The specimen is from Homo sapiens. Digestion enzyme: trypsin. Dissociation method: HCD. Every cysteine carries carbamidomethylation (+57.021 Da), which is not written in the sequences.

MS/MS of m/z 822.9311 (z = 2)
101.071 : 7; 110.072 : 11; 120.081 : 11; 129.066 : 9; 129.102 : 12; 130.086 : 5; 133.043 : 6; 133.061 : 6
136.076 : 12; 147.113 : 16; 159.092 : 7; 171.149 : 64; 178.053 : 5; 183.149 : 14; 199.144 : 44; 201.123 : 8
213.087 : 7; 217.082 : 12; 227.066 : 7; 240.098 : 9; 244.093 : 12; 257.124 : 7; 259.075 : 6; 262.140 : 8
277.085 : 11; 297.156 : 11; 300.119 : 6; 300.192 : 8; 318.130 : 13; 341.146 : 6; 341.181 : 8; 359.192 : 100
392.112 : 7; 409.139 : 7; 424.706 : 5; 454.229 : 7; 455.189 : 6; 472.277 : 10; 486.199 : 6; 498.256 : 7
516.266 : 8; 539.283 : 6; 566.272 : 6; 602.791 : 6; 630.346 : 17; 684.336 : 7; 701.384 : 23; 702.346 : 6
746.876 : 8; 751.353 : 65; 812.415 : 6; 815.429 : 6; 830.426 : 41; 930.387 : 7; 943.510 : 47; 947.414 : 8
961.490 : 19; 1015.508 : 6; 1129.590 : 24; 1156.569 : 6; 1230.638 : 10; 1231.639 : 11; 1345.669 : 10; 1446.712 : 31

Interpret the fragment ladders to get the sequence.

The precursor ion at m/z 822.9311 carries charge 2+, so its neutral mass is 1643.848 Da.

y ladder, starting at 19.018 for water plus a proton, read from the C-terminus:
y1 147.113: +128.095 = K
y2 262.140: +115.027 = D
y3 359.192: +97.052 = P
y4 472.277: +113.085 = L/I
y6 630.346: +158.069 = tentatively A + S, or G + T, order unknown
y7 701.384: +71.038 = A
y8 830.426: +129.042 = E
y9 943.510: +113.084 = L/I
y10 1129.590: +186.080 = W
y11 1230.638: +101.048 = T
y12 1345.669: +115.031 = D
y13 1446.712: +101.043 = T
From the last y ion to the intact peptide (MH+): 198.14 = tentatively V + V

We read the b series from the N-terminus, starting from a proton (1.007):
b2 199.144: +198.137 = tentatively V + V
b3 300.192: +101.048 = T
b5 516.266: +216.074 = tentatively D + T, or E + S, order unknown
b6 702.346: +186.080 = W
b7 815.429: +113.083 = L/I
b9 1015.508: +200.079 = tentatively A + E, order unknown

What the steps support is <gap 198.137>TDTWLEA<gap 158.069>LPDK; they leave the rest open. Any L could be I.

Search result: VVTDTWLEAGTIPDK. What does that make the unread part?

198.137: VV, 198.137 by calculation
158.069: GT, 158.069 by calculation
Peptide mass: 1643.841 Da (calculated).

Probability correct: 0.99
Fragment assignments: {"y1": 147.113, "y2": 262.140, "y3": 359.192, "y4": 472.277, "y6": 630.346, "y7": 701.384, "y8": 830.426, "y9": 943.510, "y10": 1129.590, "y11": 1230.638, "y12": 1345.669, "y13": 1446.712, "b2": 199.144, "b3": 300.192, "b5": 516.266, "b6": 702.346, "b7": 815.429, "b9": 1015.508, "y1-H2O": 129.102, "y1-NH3": 130.086, "y3-H2O": 341.181, "y8-H2O": 812.415, "b5-H2O": 498.256, "b6-H2O": 684.336, "a2": 171.149, "internal AG-CO": 101.071, "internal AG": 129.066, "internal VT": 201.123, "internal PD": 213.087, "internal TD": 217.082, "internal TDT-H2O": 300.119, "internal TDT": 318.130, "imm(W)": 159.092, "y11 iso1": 1231.639}